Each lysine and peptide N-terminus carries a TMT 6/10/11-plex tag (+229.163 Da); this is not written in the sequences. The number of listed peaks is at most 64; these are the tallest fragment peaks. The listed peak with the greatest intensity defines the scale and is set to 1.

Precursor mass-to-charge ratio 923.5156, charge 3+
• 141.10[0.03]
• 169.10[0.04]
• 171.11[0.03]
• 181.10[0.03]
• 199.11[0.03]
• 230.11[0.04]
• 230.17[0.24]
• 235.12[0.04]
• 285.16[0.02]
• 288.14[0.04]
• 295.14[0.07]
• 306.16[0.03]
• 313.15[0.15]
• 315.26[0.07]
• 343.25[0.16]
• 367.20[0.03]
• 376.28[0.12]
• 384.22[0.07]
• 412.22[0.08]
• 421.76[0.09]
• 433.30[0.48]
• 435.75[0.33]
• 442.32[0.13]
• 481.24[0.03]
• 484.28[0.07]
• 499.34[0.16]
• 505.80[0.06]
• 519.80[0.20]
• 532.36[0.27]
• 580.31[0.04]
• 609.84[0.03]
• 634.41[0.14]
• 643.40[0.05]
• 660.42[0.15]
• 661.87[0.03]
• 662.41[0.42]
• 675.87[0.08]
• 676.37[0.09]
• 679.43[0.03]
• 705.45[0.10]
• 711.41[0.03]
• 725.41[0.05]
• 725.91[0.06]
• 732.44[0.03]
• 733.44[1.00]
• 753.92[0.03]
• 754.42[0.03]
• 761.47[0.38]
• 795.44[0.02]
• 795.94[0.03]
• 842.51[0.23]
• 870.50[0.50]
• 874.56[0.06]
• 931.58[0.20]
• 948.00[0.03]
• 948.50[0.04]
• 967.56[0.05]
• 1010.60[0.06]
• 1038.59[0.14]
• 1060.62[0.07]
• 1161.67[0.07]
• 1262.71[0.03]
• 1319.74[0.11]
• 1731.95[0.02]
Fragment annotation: 141.10 is internal PA-CO, 169.10 is internal PA, 171.11 is internal GI, 181.10 is internal PT-H2O, 199.11 is internal PT, 230.11 is internal TQ, 230.17 is cleaved tag, 235.12 is internal HP, 285.16 is internal QVG, 295.14 is internal PTN-H2O, 306.16 is internal AHP, 313.15 is internal PTN, 315.26 is a1, 343.25 is b1, 367.20 is internal PAPT, 376.28 is y1, 412.22 is internal PTNV, 433.30 is y2, 435.75 is b6²⁺, 442.32 is b2, 481.24 is internal PAPTN, 484.28 is b7²⁺, 499.34 is b3, 519.80 is b8²⁺, 532.36 is y3, 580.31 is internal PAPTNV, 609.84 is b10-H2O²⁺, 634.41 is a4, 643.40 is y4-NH3, 660.42 is y4, 662.41 is b4, 675.87 is b11²⁺, 676.37 is b11²⁺ iso1, 705.45 is a5, 725.41 is b12²⁺, 725.91 is b12²⁺ iso1, 733.44 is b5, 753.92 is b13²⁺, 754.42 is b13²⁺ iso1, 761.47 is y5, 795.44 is b14-H2O²⁺, 795.94 is b14-H2O²⁺ iso1, 842.51 is a6, 870.50 is b6, 874.56 is y6, 931.58 is y7, 948.00 is b17²⁺, 948.50 is b17²⁺ iso1, 967.56 is b7, 1010.60 is a8, 1038.59 is b8, 1060.62 is y8, 1161.67 is y9, 1262.71 is y10, 1319.74 is y11
Candidate peptides:
1. LVGYAHPAPTNVGTTEGITQVGK - 99%
Molecular formula: C118[13C]8H204N30[15N]2O37
Calculated mass: 2767.5274 Da
Mass error: -0.9 ppm
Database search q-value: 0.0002
Protein match: Elongation factor Ts, mitochondrial (mEFTs, Q9VJC7)
Neutral mass: 2767.525 Da

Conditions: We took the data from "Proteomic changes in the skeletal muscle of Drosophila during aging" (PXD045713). Source organism: Drosophila melanogaster. Experimental condition: run type: fraction series; strain: w1118; material: thorax (skeletal muscle), male; mixed conditions: age 1 week and 8 weeks; fraction: 1. Cleaved with trypsin. Note that the data were acquired on Orbitrap Fusion with HCD fragmentation.